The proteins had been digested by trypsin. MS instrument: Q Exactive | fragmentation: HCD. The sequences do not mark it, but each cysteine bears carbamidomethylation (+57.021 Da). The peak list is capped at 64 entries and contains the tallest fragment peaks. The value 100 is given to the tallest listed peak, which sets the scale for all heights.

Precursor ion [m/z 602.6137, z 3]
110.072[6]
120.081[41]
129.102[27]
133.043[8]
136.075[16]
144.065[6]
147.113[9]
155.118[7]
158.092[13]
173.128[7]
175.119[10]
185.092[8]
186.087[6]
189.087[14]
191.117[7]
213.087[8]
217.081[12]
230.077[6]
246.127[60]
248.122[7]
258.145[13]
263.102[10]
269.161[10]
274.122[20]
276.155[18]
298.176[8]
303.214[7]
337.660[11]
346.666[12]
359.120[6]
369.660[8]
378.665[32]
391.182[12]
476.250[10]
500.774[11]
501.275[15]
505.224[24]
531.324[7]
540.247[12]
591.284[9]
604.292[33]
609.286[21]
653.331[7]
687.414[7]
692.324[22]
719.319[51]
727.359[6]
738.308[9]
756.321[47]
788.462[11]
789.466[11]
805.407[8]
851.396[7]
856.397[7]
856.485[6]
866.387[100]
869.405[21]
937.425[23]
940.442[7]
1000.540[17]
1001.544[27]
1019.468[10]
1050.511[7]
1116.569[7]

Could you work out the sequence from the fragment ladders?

The precursor at m/z 602.6137 with charge 3+ has a neutral mass of 1804.819 Da.

y-ion series, C-terminus onward, starting at 19.018 (water plus a proton):
y1 147.113: +128.095 = K
y2 276.155: +129.042 = E
y3 391.182: +115.027 = D
y4 505.224: +114.042 = N
y5 604.292: +99.068 = V
y6 719.319: +115.027 = D
y7 866.387: +147.068 = F
y8 937.425: +71.038 = A
y9 1050.511: +113.086 = L/I
What is left from the last y ion to MH+: 755.32 = residues left unassigned

b ions read from the N-terminal end; the starting point is a proton (1.007):
b2 217.081: +216.074 = a gap consistent with D + T, or E + S
b(n) 609.286: +392.205 = residues left unassigned
b(n) 756.321: +147.035 = M(+15.99)
b(n) 869.405: +113.084 = L/I
b(n) 940.442: +71.037 = A

Putting the steps together: [gap 216.074][gap 392.205]M[Oxidation]LAFDVNDEK. This is not a full sequence. Leu and Ile weigh the same, so both are written L.

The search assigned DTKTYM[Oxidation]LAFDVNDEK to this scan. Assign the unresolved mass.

216.074: DT, 216.075 by calculation
392.205: KTY, 392.206 by calculation
The whole peptide comes to 1804.819 Da, against 1804.819 measured.

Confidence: confident
Assigned peaks:
y1 147.11
y2 276.16
y3 391.18
y4 505.22
y5 604.29
y6 719.32
y7 866.39
y8 937.43
y9 1050.51
b2 217.08
b5 609.29
b6 756.32
b6^2+ 378.67
b7 869.41
b8 940.44
y1-18 129.10
y2-18 258.15
b6-64 692.32
b6-18 738.31
b6-18^2+ 369.66
b7-64 805.41
b7-18 851.40
a2 189.09
int ND 230.08
int FD 263.10
int NDE 359.12
int KTYM[Oxidation] 540.25
F immonium 120.08
Y immonium 136.08
Further peaks fit a co-eluting peptide: CILTTVDPDTGVIDRK (3+), giving b2 274.12, y2 303.21, y4 531.32, y6 687.41, y7 788.46, y9 1000.54